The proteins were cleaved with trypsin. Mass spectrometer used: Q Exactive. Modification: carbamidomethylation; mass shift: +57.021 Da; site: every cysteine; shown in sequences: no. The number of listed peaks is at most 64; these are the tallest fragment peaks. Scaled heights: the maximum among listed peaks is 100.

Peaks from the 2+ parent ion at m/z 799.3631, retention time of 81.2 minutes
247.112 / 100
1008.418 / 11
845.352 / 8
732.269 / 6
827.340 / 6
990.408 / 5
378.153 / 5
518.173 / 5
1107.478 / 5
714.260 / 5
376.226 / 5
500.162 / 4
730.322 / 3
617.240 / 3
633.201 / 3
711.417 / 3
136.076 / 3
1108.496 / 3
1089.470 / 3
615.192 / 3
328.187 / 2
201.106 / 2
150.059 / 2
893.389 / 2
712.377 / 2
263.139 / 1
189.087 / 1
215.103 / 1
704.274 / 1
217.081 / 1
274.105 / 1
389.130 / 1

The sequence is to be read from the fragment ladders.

The precursor's neutral mass is 1596.712 Da, given m/z 799.3631 and charge 2+.

y series, read from the C-terminus, beginning at water plus a proton (19.018):
y1 150.059: +131.041 = M
y2 247.112: +97.053 = P
y3 378.153: +131.041 = M
From the last y ion to the whole peptide (MH+): 1219.57 = a gap that this step does not resolve

b series read N-terminus first; origin at a proton (1.007):
b2 217.081: +216.074 = a gap (could be D + T, or E + S, in either order)
b3 274.105: +57.024 = G
b4 389.130: +115.025 = D
b5 518.173: +129.043 = E
b6 633.201: +115.028 = D
b7 732.269: +99.068 = V
b8 845.352: +113.083 = L/I
b9 1008.418: +163.066 = Y
b10 1107.478: +99.060 = V

Joining the ladders at b 1107.478 and y 378.153: 113.10 = L/I

So far the sequence reads <216.074>GDEDVLYVLMPM, with masses in place of the unread parts. Leu and Ile weigh the same, so both are written L.

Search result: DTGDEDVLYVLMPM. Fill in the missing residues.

216.074 = DT (calculated 216.075)
The whole peptide comes to 1596.705 Da, against 1596.712 measured.

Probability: 99%
What each peak is: 247.112 (y2), 1008.418 (b9), 845.352 (b8), 732.269 (b7), 827.340 (b8-H2O), 990.408 (b9-H2O), 378.153 (y3), 518.173 (b5), 1107.478 (b10), 714.260 (b7-H2O), 376.226 (int. VLY), 500.162 (b5-H2O), 633.201 (b6), 136.076 (immonium Y), 1089.470 (b10-H2O), 615.192 (b6-H2O), 328.187 (int. DVL), 150.059 (y1), 263.139 (int. YV), 189.087 (a2), 215.103 (int. DV), 704.274 (a7), 217.081 (b2), 274.105 (b3), 389.130 (b4)